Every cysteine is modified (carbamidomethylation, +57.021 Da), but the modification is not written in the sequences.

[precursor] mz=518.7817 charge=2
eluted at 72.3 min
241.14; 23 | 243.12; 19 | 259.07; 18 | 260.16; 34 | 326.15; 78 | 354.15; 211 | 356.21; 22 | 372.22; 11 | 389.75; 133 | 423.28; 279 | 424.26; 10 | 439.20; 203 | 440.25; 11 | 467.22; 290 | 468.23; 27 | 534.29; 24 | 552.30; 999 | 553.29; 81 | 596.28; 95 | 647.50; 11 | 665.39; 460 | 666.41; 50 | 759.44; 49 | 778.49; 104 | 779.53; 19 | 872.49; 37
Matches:
#1 EEIIEYLK, very strong
Mods: none; Formula: C48H77N9O16; Monoisotopic mass: 1035.5488 Da; Bonds covered: 5 of 7; From protein: Ribose-5-phosphate isomerase (mhp594, Q5ZZW3); Position in protein: 18-25
Fragment ions: 241.14: b2-18, 259.07: b2, 260.16: y2, 354.15: b3-18, 372.22: b3, 389.75: y6^2+, 423.28: y3, 424.26: y3 13C, 467.22: b4-18, 468.23: b4-18 13C, 534.29: y4-18, 552.30: y4, 553.29: y4 13C, 596.28: b5-18, 665.39: y5, 666.41: y5 13C, 759.44: b6-18, 778.49: y6, 779.53: y6 13C, 872.49: b7-18

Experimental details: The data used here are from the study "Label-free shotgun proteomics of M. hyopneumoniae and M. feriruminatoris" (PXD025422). The study's record names Mesomycoplasma hyopneumoniae 232 and Mycoplasma feriruminatoris. Recorded for this sample: strain: 232; material: cells; medium: Hayflick medium without glucose with 0.5% sodium pyruvate; time: 48 h growth. The digesting enzyme was trypsin. Spectra were recorded on LTQ Orbitrap Velos using CID fragmentation. Fragment m/z values are accurate only to about 0.5.